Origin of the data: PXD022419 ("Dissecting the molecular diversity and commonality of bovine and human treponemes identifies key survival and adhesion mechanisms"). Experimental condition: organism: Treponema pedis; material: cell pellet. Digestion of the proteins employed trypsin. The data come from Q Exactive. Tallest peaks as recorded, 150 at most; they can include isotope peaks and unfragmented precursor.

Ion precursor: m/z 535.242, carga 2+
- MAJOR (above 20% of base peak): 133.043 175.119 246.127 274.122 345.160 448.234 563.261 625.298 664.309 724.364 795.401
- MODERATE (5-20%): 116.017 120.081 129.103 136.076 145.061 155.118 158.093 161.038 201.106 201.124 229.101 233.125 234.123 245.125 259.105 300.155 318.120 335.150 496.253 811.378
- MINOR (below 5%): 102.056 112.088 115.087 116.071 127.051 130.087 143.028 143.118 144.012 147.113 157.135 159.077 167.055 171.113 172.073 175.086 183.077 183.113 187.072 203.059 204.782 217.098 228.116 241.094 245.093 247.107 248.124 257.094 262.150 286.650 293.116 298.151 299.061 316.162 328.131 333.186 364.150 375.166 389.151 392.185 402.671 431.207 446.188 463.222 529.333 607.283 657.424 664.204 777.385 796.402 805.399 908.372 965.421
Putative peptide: SGNFTDLC[+57.0215]R
Conf.: very high, 99%
Modifications: carbamidomethylation on C8
Molecular formula: C43H68N14O16S
Calculated monoisotopic mass: 1068.4658 Da
Cleavages seen: 7 of 8
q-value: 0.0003
Source protein: Threonine--tRNA ligase (thrS, S5ZK57)
Neutral mass: 1068.469 Da
Annotation:
y5 664.309
y3 448.234
y4 563.261
immonium C(cam) 133.043
y1 175.119
immonium F 120.081
y6 811.378
b2 145.061
b3 259.105
y2 335.150
y2-NH3 318.120
y1-NH3 158.093
y8-NH3 965.421
y3-NH3 431.207
int. FTD 364.150
b4-NH3 389.151
b3-H2O 241.094
immonium R-NH3 112.088
b2-H2O 127.051
Further peaks fit a co-eluting peptide: C[+57.0215]LAVEYASR (2+), giving y2 262.150, b2 274.122, y3 333.186, b3 345.160, y4 496.253, y5 625.298, y6 724.364, y7 795.401